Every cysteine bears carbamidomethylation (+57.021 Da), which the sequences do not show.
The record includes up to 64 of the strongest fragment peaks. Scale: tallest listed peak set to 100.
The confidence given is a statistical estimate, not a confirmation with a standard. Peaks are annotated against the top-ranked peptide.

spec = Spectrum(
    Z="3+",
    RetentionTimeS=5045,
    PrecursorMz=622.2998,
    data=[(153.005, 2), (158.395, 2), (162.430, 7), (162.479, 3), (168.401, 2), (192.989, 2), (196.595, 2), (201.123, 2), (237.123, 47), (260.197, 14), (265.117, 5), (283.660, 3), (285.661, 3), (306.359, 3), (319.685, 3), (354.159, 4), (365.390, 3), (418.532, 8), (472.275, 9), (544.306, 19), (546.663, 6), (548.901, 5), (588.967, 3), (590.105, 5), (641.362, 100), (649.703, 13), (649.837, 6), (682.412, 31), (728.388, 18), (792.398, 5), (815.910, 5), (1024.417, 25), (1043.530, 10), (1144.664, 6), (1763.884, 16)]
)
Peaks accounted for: y6 544.306, y7 +P 641.362, y8 +S 728.388, y11 +SDL 1043.530, b2 +TY 265.117, b8 1024.417, a2 237.123, internal LS 201.123
ID: TYFSHWSDLSPGSGPVK
Confidence: very likely, 90%
Could also be: none
Modifications: none
Chemical formula: C86H121N21O26
Calculated mass: 1863.8792 Da
Error: -0.9 ppm
Bond coverage: 6 of 16
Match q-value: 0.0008
Measured neutral mass: 1863.878 Da
Residues the ladder does not order: T1-Y2, F3-W6, S7-D8, G12-K17

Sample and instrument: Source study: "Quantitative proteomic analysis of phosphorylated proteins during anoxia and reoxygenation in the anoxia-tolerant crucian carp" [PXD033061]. organism=Carassius carassius. Conditions of this sample: material: brain; extract: phosphopeptides (TiO2 enrichment). Peptides were produced with trypsin as the protease. Instrument | Q Exactive.